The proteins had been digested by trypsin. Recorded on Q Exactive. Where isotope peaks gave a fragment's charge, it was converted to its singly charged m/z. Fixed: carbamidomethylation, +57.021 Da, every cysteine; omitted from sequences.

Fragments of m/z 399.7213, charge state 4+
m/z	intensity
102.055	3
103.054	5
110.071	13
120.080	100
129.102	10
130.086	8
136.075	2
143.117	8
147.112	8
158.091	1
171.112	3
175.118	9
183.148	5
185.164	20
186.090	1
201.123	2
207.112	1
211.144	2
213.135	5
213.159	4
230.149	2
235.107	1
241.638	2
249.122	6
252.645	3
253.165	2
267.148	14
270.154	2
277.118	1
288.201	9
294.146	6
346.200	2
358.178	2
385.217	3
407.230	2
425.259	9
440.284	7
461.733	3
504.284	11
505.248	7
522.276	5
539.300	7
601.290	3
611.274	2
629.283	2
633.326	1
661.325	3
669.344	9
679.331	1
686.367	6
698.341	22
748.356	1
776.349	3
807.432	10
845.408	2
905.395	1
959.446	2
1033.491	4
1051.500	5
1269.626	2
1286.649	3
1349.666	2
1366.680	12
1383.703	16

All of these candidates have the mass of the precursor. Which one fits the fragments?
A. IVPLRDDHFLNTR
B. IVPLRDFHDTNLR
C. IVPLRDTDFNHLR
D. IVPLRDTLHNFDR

Candidate C: IVPLRDTDFNHLR. Compare the matched b and y ions: 4 for A, 5 for B, 10 for C and 4 for D.

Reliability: almost certain
Ions assigned: 110.07 = immonium H | 120.08 = immonium F | 158.09 = y1-NH3 | 175.12 = y1 | 183.15 = internal PL-CO | 185.16 = a2 | 211.14 = internal PL | 213.14 = y3 2+ | 213.16 = b2 | 270.15 = y4 2+ | 288.20 = y2 | 385.22 = internal LRD | 425.26 = y3 | 522.28 = y4-NH3 | 539.30 = y4 | 669.34 = y5-NH3 | 686.37 = y5 | 698.34 = internal PLRDTD | 1269.63 = y10-NH3 | 1286.65 = y10 | 1366.68 = y11-NH3 | 1383.70 = y11